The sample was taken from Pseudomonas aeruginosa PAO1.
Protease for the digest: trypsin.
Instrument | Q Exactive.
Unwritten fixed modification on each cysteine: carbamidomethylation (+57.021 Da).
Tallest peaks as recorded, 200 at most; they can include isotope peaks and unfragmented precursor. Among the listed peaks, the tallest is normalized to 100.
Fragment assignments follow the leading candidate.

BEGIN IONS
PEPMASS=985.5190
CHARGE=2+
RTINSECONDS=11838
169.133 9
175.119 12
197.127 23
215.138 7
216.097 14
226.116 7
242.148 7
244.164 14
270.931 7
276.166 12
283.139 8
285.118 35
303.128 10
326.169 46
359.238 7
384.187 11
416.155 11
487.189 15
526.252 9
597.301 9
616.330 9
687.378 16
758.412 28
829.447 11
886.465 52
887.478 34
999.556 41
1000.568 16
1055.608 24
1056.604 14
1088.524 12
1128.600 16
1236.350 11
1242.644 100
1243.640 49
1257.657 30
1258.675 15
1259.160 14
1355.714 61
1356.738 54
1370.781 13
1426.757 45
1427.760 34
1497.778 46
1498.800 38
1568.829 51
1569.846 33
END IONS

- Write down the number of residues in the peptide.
  It contains 20 residues.

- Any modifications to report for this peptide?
  Modifications to report: none.

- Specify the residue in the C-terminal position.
  R, that is, arginine.

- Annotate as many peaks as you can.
  175.119 = y1; 359.238 = y3; 616.330 = y5; 687.378 = y6; 758.412 = y7; 829.447 = y8; 886.465 = y9; 999.556 = y10; 1128.600 = y11; 1242.644 = y12; 1355.714 = y13; 1426.757 = y14; 1497.778 = y15; 1568.829 = y16; 216.097 = b2; 303.128 = b3; 285.118 = b3-18; 384.187 = b4-18; 526.252 = b6-18; 597.301 = b7-18; 242.148 = internal VAA; 1243.640 = y12 isotope; 1427.760 = y14 isotope

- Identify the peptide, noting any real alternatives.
  TNSVAAAINELGAAAQEIAR
Confidence in the match: 99%
Likely co-fragmented peptide: DWNALISDPEVLLIDTR, 2+, precursor 985.52. Ions: 276.166 = y2; 416.155 = b3; 487.189 = b4; 1055.608 = y9; 1257.657 = y11